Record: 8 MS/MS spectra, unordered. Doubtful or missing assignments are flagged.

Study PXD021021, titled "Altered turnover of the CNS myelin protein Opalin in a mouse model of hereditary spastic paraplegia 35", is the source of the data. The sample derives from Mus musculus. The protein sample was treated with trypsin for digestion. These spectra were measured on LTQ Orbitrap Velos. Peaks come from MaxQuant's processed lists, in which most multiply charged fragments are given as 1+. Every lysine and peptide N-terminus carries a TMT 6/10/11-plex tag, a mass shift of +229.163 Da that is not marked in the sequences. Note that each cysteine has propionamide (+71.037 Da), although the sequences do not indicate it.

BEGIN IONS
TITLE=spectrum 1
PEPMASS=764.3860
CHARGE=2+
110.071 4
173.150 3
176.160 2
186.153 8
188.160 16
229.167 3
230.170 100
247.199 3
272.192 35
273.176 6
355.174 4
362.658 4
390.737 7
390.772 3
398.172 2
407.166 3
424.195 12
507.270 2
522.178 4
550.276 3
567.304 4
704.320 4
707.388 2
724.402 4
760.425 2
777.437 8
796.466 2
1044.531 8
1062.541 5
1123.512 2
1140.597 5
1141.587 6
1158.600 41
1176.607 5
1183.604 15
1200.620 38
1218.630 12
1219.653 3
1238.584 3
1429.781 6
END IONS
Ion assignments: no assignments
Best hit: no reliable match

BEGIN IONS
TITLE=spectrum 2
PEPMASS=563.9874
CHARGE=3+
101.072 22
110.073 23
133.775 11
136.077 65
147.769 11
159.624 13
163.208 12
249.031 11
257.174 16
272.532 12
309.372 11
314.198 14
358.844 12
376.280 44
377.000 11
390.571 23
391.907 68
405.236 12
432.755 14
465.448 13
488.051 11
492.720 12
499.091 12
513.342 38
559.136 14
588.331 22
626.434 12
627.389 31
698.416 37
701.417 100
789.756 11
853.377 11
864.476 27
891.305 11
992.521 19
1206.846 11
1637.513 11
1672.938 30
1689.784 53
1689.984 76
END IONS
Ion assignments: no assignments
Best hit: no confident match

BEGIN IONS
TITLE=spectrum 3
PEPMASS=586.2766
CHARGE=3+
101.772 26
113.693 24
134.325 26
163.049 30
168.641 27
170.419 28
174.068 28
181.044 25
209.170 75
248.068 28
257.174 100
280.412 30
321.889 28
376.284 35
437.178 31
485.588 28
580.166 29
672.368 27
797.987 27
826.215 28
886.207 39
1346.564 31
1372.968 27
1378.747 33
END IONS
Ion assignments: no assignments
Best hit: none found

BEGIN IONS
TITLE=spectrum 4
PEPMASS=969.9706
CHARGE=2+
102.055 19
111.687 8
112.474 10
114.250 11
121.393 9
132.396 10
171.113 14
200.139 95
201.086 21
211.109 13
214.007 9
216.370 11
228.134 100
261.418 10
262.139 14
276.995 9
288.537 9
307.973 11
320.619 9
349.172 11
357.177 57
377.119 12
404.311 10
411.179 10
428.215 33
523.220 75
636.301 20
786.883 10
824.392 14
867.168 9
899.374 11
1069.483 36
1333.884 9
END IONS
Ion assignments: no assignments
Best hit: none found

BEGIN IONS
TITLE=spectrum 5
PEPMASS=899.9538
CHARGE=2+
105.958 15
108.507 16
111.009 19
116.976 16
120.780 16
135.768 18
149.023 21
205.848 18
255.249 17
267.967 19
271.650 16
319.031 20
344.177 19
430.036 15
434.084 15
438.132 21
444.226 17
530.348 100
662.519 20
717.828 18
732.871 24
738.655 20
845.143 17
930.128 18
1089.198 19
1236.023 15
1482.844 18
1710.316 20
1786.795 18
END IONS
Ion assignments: no assignments
Best hit: none found

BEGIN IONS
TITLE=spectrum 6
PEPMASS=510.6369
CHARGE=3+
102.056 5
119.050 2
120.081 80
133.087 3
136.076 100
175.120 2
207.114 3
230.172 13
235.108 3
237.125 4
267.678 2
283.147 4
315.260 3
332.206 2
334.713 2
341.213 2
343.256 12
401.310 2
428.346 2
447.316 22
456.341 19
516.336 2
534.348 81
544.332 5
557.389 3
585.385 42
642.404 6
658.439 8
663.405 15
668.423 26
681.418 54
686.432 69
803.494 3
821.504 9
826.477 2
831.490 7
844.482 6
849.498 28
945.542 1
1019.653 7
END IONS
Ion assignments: no assignments
Best hit: no peptide assigned

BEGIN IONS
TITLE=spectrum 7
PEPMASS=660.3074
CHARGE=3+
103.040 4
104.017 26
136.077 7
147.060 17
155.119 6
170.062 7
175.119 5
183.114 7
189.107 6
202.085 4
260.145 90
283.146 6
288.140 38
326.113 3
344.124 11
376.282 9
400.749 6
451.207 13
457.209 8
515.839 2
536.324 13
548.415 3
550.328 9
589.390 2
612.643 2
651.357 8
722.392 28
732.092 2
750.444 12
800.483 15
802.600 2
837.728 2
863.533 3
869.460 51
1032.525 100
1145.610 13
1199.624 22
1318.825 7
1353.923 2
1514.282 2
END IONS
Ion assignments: no assignments
Best hit: not identified

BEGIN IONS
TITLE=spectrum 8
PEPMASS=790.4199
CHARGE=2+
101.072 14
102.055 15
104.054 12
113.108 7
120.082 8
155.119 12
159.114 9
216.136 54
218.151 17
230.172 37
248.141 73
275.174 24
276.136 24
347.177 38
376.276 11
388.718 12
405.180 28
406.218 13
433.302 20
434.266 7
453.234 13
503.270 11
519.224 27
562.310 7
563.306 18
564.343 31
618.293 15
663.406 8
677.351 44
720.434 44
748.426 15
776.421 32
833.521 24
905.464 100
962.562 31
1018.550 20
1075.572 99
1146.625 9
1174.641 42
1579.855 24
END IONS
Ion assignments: 376.276 y1; 962.562 y6; 503.270 b3; 618.293 b4; 102.055 Imm-E; 230.172 whole tag
Best hit: GSEDATEREK
ID confidence: 0.45